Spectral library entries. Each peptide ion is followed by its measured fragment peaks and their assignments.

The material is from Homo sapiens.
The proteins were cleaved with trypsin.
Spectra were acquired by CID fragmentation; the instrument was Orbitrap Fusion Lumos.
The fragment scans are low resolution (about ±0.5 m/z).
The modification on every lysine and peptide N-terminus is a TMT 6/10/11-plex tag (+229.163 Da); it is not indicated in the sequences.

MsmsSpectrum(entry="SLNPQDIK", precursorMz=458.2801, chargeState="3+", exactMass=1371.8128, mz_array=[248.17,265.82,298.58,307.20,312.33,321.21,321.82,329.70,345.09,357.96,366.83,371.26,375.34,376.33,377.29,380.14,385.26,385.96,398.55,414.28,416.36,420.10,421.81,425.24,428.29,430.59,434.11,435.02,437.05,438.02,440.34,442.90,444.35,446.75,449.00,449.78,452.62,476.51,485.43,489.42,490.46,499.30,505.33,513.37,514.74,525.18,542.52,544.34,563.35,564.14,572.39,600.51,604.38,605.42,608.32,609.05,610.03,624.42,641.44,642.45,715.41,732.51,733.45,884.51], intensity_array=[304,95,53,50,49,174,31,93,43,153,55,35,31,913,79,33,204,41,33,58,66,122,30,39,45,37,267,39,125,43,55,999,37,132,53,52,759,30,120,416,160,133,27,73,35,27,32,30,155,43,40,33,433,84,74,86,61,34,187,30,36,184,35,52], assignment=["","","","","","b4 2+","","","","y4-H2O 2+","y4 2+","","","y1","y1 isotope","","b5 2+","","","","","","","","","","","","","","","b6 2+","","","","","prec-H2O 3+","","","y2","y2 isotope","b7 2+","","","","","","b3","","","","","y3","y3 isotope","","","","","b4","b4 isotope","","y4","y4 isotope","b6"])
Est. probability: 99%

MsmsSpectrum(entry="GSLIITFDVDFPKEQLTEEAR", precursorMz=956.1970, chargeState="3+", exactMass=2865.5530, mz_array=[374.23,487.27,600.37,601.32,605.37,713.49,714.49,715.61,770.28,780.12,780.81,788.94,789.54,790.93,796.48,814.52,846.46,887.22,896.15,897.11,905.26,941.12,941.87,943.32,975.51,1011.32,1027.26,1074.89,1075.62,1076.62,1077.59,1078.35,1131.84,1133.93,1134.61,1175.65,1182.34,1190.91,1237.87,1246.58,1247.30,1272.68,1290.09,1290.69,1291.68,1292.70,1297.39,1311.06,1311.78,1319.50,1331.66,1332.74,1346.92,1347.87,1348.62,1354.97,1355.89,1356.97,1422.75,1429.74,1430.68,1437.68,1438.70,1576.79], intensity_array=[35,106,167,59,30,158,56,213,29,93,26,999,853,41,25,69,91,31,617,78,27,26,46,29,30,81,35,25,47,338,209,52,42,61,100,33,32,67,33,49,120,30,43,576,357,48,37,108,187,49,45,46,81,44,25,47,193,265,31,82,44,58,33,28], assignment=["b2","b3","b4","b4 isotope","y5","b5","b5 isotope","y10 2+","","y11-H2O 2+","","y11 2+","","","b6-H2O","b6","y7","","y13 2+","","","","","","y8","b14 2+","y15 2+","","","b8","","","b16 2+","","","b9","","","","b18 2+","y19 2+","b10-H2O","","b10 or y20 2+","","","","b19 2+","","","","y9","b20 2+","","","","","","","y10","y10 isotope","b11","b11 isotope","y11"])
Est. probability: 99%